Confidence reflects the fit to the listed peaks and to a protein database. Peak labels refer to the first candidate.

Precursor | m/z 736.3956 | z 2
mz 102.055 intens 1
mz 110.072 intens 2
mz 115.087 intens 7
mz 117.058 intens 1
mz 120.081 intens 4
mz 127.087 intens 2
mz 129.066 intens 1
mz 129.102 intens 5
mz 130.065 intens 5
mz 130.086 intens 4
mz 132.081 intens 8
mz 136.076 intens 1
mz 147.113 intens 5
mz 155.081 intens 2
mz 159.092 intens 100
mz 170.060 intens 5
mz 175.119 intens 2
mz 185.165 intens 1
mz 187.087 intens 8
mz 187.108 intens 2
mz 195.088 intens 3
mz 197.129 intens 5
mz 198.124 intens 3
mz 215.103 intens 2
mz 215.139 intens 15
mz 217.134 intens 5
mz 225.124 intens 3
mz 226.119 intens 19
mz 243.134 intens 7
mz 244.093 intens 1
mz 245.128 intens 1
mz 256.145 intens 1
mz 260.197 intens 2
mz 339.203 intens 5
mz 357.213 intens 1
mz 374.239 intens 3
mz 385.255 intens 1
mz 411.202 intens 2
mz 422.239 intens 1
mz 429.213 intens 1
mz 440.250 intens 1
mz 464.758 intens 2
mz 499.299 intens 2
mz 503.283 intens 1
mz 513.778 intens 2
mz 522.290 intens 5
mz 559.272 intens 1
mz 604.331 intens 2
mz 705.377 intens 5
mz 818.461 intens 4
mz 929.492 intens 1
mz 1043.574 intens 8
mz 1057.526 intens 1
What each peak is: a1+ 102.055 | y1-H2O+ 129.102 | y1-NH3+ 130.086 | y1+ 147.113 | imm. W 159.092 | internal PQ-CO 198.124 | a2+ 215.139 | b2-H2O+ 225.124 | internal PQ 226.119 | b2+ 243.134 | internal EN 244.093 | y2+ 260.197 | internal PQI 339.203 | y3-NH3+ 357.213 | y3+ 374.239 | b3-H2O+ 411.202 | b3+ 429.213 | internal PQIT 440.250 | y8-H2O++ 464.758 | y4+ 503.283 | y9-NH3++ 513.778 | y9++ 522.290 | y5+ 604.331 | y6+ 705.377 | y7+ 818.461 | y8-NH3+ 929.492 | y9+ 1043.574
Interpretation: ELWPQITTENLK - 99%
Chemical formula: C67H106N16O21 | Backbone bonds with an ion: 9 of 11 | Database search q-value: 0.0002 | Protein: Enoyl-[acyl-carrier-protein] reductase [NADH] (fabV, A0A191W4L6) | Protein positions: 349-360 | Taxon: Vibrio anguillarum | Residues whose order the peaks leave open: E1-L2, P4-Q5

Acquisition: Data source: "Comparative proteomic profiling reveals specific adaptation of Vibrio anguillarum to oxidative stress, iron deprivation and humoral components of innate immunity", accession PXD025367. Sampled organism(s): Vibrio anguillarum. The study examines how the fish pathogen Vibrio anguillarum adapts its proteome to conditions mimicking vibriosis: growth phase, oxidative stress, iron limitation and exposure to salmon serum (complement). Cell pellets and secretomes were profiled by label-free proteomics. Proteolysis was carried out with trypsin. The measurements used Q Exactive as the mass spectrometer and HCD for fragmentation.